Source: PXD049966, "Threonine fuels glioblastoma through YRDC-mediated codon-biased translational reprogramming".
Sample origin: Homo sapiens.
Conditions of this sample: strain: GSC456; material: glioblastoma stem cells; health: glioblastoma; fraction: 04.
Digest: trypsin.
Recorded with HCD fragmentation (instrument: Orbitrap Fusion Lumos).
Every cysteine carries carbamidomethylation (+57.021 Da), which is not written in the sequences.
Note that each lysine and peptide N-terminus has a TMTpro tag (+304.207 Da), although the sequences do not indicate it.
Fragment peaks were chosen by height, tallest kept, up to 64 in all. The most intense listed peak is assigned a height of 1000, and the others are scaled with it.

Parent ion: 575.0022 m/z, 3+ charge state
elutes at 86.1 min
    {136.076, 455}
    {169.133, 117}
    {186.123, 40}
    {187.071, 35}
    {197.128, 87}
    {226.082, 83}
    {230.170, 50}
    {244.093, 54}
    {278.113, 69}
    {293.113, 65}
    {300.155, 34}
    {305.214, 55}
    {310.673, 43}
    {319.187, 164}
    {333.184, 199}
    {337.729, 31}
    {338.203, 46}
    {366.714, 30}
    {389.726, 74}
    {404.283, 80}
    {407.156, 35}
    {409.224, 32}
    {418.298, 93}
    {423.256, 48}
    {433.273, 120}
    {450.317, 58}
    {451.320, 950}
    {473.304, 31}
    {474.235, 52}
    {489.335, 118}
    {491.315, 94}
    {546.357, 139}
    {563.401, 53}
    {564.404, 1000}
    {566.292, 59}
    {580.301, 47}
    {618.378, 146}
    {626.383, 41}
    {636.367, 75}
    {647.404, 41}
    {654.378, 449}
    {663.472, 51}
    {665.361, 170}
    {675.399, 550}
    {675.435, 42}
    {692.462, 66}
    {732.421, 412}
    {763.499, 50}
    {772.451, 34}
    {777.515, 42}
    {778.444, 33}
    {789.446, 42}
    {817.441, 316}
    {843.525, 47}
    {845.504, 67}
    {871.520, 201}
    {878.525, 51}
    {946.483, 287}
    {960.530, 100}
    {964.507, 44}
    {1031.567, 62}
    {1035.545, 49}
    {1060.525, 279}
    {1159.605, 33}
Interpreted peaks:
451.320  y1 +K
564.404  y2 +I
663.472  y3 +V
777.515  y4 +N
404.283  b1 +V
491.315  b2 +S
654.378  b3 +Y
817.441  b4 +Y
946.483  b5 +E
1060.525  b6 +N
1159.605  b7 +V
473.304  b2-H2O
636.367  b3-H2O
626.383  a3
789.446  a4
226.082  internal EN-H2O
244.093  internal EN
293.113  internal YE
407.156  internal YEN
136.076  immonium Y
305.214  whole tag
Proposed sequence: VSYYENVIK [99%]
Chemical formula: C68[13C]14H129N13[15N]4O22
Share of listed intensity explained: 53%
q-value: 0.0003
Source protein: Tyrosine--tRNA ligase, cytoplasmic (YARS1, P54577)
Organism: Homo sapiens
Residues the ladder does not order: none
Further peaks fit a co-eluting peptide: LAENIDAQLK (3+, m/z 575.01): b2 489.335, b3 618.378, y3 692.462, b4 732.421, y4 763.499, b5 845.504, y5 878.525, b6 960.530, b7 1031.567